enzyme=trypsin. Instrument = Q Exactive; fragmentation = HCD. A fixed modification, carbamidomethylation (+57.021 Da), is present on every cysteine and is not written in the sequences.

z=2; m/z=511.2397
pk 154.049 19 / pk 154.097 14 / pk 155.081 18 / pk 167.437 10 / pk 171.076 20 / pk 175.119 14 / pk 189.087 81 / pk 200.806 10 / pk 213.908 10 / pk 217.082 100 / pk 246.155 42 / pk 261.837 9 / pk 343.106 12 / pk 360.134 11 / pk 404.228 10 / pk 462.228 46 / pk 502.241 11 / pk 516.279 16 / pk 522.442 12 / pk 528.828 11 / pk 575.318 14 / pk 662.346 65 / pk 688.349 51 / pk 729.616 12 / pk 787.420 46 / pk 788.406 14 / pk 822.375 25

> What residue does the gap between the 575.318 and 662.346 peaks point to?
Measured gap 87.028 versus residue mass 87.032: a match to serine (S).

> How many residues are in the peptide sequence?
9 residues long.

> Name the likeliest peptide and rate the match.
QACSISEAR, confident

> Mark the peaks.
  175.119 y1
  246.155 y2
  462.228 y4
  575.318 y5
  662.346 y6
  822.375 y7
  360.134 b3
  343.106 b3-NH3

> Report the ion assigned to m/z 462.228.
m/z 462.228 is y4: the last 4 residues (SEAR), charge 1+.

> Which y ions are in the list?
y1, y2, y4, y5, y6 and y7.